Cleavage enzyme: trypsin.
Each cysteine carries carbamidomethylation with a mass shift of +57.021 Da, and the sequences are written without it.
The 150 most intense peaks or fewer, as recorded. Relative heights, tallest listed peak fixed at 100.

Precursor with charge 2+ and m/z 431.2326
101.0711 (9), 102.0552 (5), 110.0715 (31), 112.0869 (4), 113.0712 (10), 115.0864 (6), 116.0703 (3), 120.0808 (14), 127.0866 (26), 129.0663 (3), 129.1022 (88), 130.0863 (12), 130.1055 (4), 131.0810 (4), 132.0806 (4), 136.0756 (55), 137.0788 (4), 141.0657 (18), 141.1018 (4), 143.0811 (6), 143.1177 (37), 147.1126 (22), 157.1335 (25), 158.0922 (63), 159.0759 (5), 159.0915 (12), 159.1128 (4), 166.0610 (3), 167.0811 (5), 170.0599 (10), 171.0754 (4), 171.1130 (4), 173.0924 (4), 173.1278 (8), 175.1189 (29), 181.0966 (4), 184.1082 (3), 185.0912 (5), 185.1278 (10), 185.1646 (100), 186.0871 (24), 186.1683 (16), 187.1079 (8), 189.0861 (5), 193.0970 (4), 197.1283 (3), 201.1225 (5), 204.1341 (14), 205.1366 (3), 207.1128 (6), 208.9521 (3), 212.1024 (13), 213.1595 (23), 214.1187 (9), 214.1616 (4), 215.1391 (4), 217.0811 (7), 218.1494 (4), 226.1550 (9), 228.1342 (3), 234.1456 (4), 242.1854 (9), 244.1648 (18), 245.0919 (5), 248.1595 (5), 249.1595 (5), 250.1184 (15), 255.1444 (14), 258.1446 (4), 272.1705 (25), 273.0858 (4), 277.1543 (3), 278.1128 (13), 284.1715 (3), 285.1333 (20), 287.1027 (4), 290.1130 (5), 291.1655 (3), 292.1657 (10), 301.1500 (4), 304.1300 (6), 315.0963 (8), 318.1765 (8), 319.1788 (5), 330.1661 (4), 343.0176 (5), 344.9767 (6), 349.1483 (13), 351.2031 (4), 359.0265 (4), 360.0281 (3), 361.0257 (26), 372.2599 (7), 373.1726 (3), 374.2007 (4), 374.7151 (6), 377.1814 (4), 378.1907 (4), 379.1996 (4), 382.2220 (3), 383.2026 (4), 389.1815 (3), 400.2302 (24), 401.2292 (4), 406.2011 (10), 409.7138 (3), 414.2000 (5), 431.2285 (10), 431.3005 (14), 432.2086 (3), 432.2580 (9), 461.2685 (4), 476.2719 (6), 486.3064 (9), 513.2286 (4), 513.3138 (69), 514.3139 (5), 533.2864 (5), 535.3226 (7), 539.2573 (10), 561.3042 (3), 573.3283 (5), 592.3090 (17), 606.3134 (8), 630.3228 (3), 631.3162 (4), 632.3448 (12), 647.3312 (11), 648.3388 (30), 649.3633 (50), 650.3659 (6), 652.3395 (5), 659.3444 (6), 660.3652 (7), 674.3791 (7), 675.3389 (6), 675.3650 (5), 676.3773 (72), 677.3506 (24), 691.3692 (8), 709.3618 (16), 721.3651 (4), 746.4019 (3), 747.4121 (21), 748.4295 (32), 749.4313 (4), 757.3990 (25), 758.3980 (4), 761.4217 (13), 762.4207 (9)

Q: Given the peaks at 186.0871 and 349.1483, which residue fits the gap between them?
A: The residue mass of tyrosine (Y) is 163.0633, which matches the gap of 163.0612.

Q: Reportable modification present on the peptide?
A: No, none to report.

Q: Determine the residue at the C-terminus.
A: Arginine [R].

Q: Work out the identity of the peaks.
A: {"175.1189": "y1 +R", "272.1705": "y2 +P", "400.2302": "y3 +Q", "513.3138": "y4 +L", "676.3773": "y5 +Y", "747.4121": "y6 +A", "186.0871": "b2 +NA", "349.1483": "b3 +Y", "255.1444": "y2-NH3", "382.2220": "y3-H2O", "383.2026": "y3-NH3", "659.3444": "y5-NH3", "158.0922": "a2", "431.2285": "parent++", "101.0711": "imm. Q", "112.0869": "imm. R-NH3", "136.0756": "imm. Y", "137.0788": "imm. Y 13C", "514.3139": "y4 13C"}

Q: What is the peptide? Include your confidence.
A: NAYLQPR, 99%

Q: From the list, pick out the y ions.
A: y1, y2, y3, y4, y5 and y6.

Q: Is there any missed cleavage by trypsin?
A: No.

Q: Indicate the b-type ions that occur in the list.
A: b2 and b3.

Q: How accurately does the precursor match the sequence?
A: The theoretical value, m/z 431.2325, yields a relative error of +0.2 ppm.